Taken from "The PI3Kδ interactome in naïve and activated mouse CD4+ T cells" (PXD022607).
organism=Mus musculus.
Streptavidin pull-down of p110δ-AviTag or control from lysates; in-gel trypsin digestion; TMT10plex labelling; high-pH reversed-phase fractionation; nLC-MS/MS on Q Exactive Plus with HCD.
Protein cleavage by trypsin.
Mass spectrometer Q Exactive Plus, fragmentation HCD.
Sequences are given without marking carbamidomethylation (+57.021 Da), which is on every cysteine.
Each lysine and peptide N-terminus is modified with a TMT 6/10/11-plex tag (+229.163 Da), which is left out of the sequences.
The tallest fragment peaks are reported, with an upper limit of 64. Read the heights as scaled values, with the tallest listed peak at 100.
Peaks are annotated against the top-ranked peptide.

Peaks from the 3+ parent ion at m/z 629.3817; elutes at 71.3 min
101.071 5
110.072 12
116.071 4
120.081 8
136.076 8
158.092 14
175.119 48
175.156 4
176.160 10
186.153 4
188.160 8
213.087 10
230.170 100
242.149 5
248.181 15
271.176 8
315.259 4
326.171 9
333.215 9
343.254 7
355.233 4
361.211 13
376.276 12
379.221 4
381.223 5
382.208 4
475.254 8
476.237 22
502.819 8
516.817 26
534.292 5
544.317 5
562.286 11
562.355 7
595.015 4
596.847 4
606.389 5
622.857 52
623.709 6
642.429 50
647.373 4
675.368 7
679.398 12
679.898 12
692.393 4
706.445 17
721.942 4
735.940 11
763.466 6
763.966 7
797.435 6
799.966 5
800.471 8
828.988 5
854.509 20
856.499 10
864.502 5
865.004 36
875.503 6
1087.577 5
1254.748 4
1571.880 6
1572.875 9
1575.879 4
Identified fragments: {"175.119": "y1 +R", "642.429": "y5", "854.509": "y7 +PD", "606.389": "y8 2+ +K", "706.445": "y10 2+ +SI", "763.466": "y11 2+ +N", "361.211": "b1 +M", "475.254": "b2 +N", "562.286": "b3 +S", "675.368": "b4 +I", "516.817": "b5 2+ +K", "622.857": "b7 2+ +PD", "679.398": "b8 2+ +L", "735.940": "b9 2+ +I", "799.966": "b10 2+ +Q", "158.092": "y1-NH3", "271.176": "y2-NH3", "333.215": "a1", "534.292": "a3", "647.373": "a4", "623.709": "prec-NH3 3+", "213.087": "int. PD", "242.149": "int. IQ", "326.171": "int. PDL", "355.233": "int. LIQ", "101.071": "immonium Q", "230.170": "cleaved tag", "679.898": "b8 2+ iso1", "763.966": "y11 2+ iso1", "800.471": "b10 2+ iso1"}
Call: MNSIKPDLIQLR (almost certain)
Modifications: only the fixed ones; Elemental formula: C78[13C]8H150N20[15N]2O22S; Error: +0.4 ppm; Intensity explained: 65%; Bond coverage: 10 of 11; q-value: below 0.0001; Neutral mass: 1885.123 Da; Residues whose order the peaks leave open: P6-D7